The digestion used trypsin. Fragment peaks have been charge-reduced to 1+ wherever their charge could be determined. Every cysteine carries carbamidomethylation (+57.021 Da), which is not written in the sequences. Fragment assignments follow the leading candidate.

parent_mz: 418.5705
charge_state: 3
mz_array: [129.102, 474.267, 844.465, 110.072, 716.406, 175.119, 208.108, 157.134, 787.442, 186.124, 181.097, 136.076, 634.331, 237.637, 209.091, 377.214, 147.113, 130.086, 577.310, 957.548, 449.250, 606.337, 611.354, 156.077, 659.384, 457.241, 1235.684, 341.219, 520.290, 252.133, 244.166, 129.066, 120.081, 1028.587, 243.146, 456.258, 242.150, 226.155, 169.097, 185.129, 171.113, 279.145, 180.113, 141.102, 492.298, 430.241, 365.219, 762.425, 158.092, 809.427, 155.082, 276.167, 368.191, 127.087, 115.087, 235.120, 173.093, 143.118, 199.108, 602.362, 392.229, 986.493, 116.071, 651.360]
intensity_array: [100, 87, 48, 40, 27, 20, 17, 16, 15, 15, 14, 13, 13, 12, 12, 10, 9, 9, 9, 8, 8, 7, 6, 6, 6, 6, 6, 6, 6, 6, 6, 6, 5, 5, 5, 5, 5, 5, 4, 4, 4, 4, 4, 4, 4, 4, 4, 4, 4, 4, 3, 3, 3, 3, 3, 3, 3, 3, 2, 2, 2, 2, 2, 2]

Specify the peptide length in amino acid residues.
Length: 13 residues.

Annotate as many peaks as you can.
[(129.066, "internal GA"), (141.102, "internal PA-CO"), (143.118, "internal LG-CO"), (157.134, "internal AL-CO"), (158.092, "y1-NH3"), (169.097, "internal PA"), (171.113, "internal LG"), (175.119, "y1"), (181.097, "internal PT-H2O"), (185.129, "internal AL"), (186.124, "internal GK"), (199.108, "internal PT"), (208.108, "b2-H2O"), (209.091, "b2-NH3"), (226.155, "internal KP"), (237.637, "y4^2"), (242.150, "internal ALG"), (243.146, "internal GGK"), (276.167, "y2"), (279.145, "b3-H2O"), (377.214, "y3"), (392.229, "b4-H2O"), (430.241, "b10-H2O^2"), (449.250, "b5-H2O"), (456.258, "y4-H2O"), (457.241, "y4-NH3"), (474.267, "y4"), (520.290, "b6-H2O"), (577.310, "b7-H2O"), (602.362, "y5"), (634.331, "b8-H2O"), (659.384, "y6"), (716.406, "y7"), (762.425, "b9-H2O"), (787.442, "y8"), (844.465, "y9"), (957.548, "y10"), (1028.587, "y11")]

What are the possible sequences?
QPALGAGGKPTTR, near certain, 99%

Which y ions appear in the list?
y1, y2, y3, y4, y5, y6, y7, y8, y9, y10 and y11.

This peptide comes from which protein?
SFRICE_013025 (SFRICE_013025, A0A2H1VVF7, Spodoptera frugiperda), residues 320 to 332.

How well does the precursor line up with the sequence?
We calculate m/z 418.5702, so the error is +0.7 ppm.

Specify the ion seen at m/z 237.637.
m/z 237.637 is identified as y4^2, representing the last 4 residues (PTTR), charge 2+.